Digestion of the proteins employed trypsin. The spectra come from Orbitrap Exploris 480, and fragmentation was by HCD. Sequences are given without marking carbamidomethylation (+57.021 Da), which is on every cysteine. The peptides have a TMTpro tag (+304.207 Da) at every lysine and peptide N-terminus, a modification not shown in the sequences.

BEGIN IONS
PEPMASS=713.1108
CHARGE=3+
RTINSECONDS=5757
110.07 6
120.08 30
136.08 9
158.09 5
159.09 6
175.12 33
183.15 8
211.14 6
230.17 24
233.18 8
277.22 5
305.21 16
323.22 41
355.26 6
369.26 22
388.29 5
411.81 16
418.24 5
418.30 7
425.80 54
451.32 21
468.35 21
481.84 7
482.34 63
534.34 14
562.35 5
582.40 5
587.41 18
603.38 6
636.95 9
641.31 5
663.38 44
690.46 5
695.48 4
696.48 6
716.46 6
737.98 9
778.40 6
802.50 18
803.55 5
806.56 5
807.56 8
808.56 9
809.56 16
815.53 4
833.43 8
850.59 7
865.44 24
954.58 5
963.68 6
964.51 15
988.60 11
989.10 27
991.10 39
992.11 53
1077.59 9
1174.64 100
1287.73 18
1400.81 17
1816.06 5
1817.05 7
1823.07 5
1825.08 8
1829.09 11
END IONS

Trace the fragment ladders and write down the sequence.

Taking the precursor at m/z 713.1108 with its charge of 3+, we get a neutral mass of 2136.311 Da.

y ladder from the C-terminus, baseline water + proton = 19.018:
y1 175.12: +156.10 = R
y(n) 534.34: +359.22 = residues left unassigned
y(n) 663.38: +129.04 = E
y(n) 778.40: +115.02 = D
y(n) 865.44: +87.04 = S
y(n) 964.51: +99.07 = V
y(n) 1077.59: +113.08 = L/I
y(n) 1174.64: +97.05 = P
y(n) 1287.73: +113.09 = L/I
y(n) 1400.81: +113.08 = L/I
Going from the last y ion to the whole peptide (MH+): 736.51 = K(+304.21) with the terminal +304.21

We read the b series from the N-terminus, starting from a proton (1.007):
b2 850.59: +849.58 = a gap consistent with K(+304.21) + L/I, after taking off the terminal +304.21
b3 963.68: +113.09 = L/I

From these steps alone: KLLPLVSDE<359.22>R. Mass does not tell L from I, so L stands for either.

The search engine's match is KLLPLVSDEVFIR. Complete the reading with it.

Gap 359.22 -> VFI (359.221)
Peptide mass: 2136.317 Da (calculated).

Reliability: firm, 99%
Fragment ions: 175.12 -> y1, 534.34 -> y4, 663.38 -> y5, 778.40 -> y6, 865.44 -> y7, 964.51 -> y8, 1077.59 -> y9, 1174.64 -> y10, 1287.73 -> y11, 1400.81 -> y12, 369.26 -> b1^2, 850.59 -> b2, 425.80 -> b2^2, 963.68 -> b3, 482.34 -> b3^2, 587.41 -> b5^2, 636.95 -> b6^2, 737.98 -> b8^2, 802.50 -> b9^2, 158.09 -> y1-NH3, 418.24 -> y3-NH3, 183.15 -> internal LP-CO, 211.14 -> internal LP, 641.31 -> internal PLVSDE, 120.08 -> Imm-F, 305.21 -> intact tag